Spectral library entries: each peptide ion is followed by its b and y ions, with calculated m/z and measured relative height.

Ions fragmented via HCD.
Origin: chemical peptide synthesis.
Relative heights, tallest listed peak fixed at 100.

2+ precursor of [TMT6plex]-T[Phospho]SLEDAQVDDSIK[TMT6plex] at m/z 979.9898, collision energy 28
BEGIN PEAKS
376.276  79 (y1+)
411.184  50 (b1+)
489.360  12 (y2+)
498.216  7 (b2+)
576.392  100 (y3+)
611.300  13 (b3+)
691.419  42 (y4+)
740.343  17 (b4+)
806.446  31 (y5+)
855.370  44 (b5+)
905.514  20 (y6+)
926.407  10 (b6+)
1033.573  12 (y7+)
1054.466  9 (b7+)
1104.610  50 (y8+)
1153.534  5 (b8+)
1219.637  14 (y9+)
1268.561  8 (b9+)
1348.679  9 (y10+)
1383.588  14 (b10+)
1461.763  9 (y11+)
1548.795  12 (y12+)
END PEAKS

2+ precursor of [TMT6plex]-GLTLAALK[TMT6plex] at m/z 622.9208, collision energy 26
BEGIN PEAKS
287.192  32 (b1+)
376.276  100 (y1+)
400.276  68 (b2+)
489.360  78 (y2+)
501.323  76 (b3+)
560.397  85 (y3+)
631.434  87 (y4+)
685.445  82 (b5+)
744.518  52 (y5+)
756.482  70 (b6+)
845.566  65 (y6+)
869.566  63 (b7+)
958.650  30 (y7+)
END PEAKS

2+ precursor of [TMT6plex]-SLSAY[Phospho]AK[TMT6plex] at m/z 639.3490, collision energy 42
BEGIN PEAKS
317.202  100 (b1+)
376.276  78 (y1+)
430.286  51 (b2+)
447.313  43 (y2+)
517.318  46 (b3+)
588.355  42 (b4+)
690.343  17 (y3+)
761.380  13 (y4+)
831.385  20 (b5+)
848.412  23 (y5+)
902.422  8 (b6+)
961.496  9 (y6+)
END PEAKS

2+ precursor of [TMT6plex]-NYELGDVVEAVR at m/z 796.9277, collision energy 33
BEGIN PEAKS
175.119  63 (y1+)
274.187  7 (y2+)
344.213  44 (b1+)
345.224  44 (y3+)
474.267  6 (y4+)
507.276  21 (b2+)
573.336  9 (y5+)
636.319  52 (b3+)
672.404  85 (y6+)
749.403  26 (b4+)
787.431  11 (y7+)
806.425  8 (b5+)
844.452  28 (y8+)
921.452  100 (b6+)
957.536  32 (y9+)
1020.520  40 (b7+)
1086.579  21 (y10+)
1119.588  20 (b8+)
1248.631  29 (b9+)
1249.642  36 (y11+)
1319.668  15 (b10+)
1418.736  14 (b11+)
END PEAKS